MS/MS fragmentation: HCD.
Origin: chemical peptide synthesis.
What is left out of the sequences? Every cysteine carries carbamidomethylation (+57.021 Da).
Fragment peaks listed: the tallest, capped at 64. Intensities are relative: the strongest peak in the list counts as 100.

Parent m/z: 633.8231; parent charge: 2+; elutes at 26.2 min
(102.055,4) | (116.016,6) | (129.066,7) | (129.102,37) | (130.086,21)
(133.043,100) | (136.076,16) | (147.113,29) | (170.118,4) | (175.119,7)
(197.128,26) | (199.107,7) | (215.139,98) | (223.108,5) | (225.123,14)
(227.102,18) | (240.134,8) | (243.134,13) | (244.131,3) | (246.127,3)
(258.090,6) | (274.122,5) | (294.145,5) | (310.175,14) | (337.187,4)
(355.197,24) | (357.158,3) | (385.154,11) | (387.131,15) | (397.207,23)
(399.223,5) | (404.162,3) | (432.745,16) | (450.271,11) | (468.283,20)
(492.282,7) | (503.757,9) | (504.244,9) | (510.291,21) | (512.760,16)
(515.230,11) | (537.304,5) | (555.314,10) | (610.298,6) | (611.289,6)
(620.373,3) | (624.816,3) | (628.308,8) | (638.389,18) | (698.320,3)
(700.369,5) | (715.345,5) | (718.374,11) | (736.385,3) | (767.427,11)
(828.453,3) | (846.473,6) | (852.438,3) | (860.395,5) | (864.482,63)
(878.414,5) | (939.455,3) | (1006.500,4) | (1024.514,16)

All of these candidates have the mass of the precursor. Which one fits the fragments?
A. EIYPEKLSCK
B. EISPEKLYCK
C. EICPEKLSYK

Best fit: C
Matches (b and y ions) = 4 for A, 5 for B and 11 for C.

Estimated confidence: secure
Peaks accounted for: 102.06 is a1 | 129.10 is y1-H2O | 130.09 is y1-NH3 | 133.04 is imm C(cam) | 136.08 is imm Y | 147.11 is y1 | 199.11 is internal-PE-CO | 215.14 is a2 | 225.12 is b2-H2O | 227.10 is internal-PE | 243.13 is b2 | 246.13 is internal-IC-CO | 258.09 is internal-CP | 274.12 is internal-IC | 310.18 is y2 | 337.19 is internal-PEK-H2O | 355.20 is internal-PEK | 385.15 is b3-H2O | 387.13 is internal-CPE | 397.21 is y3 | 432.75 is y7^2+ | 468.28 is internal-PEKL | 492.28 is y4-H2O | 503.76 is y8-H2O^2+ | 504.24 is y8-NH3^2+ | 510.29 is y4 | 512.76 is y8^2+ | 515.23 is internal-CPEK | 555.31 is internal-PEKLS | 620.37 is y5-H2O | 624.82 is parent-H2O^2+ | 638.39 is y5 | 718.37 is internal-PEKLSY | 767.43 is y6 | 846.47 is y7-H2O | 864.48 is y7 | 939.46 is b8-H2O | 1006.50 is y8-H2O | 1024.51 is y8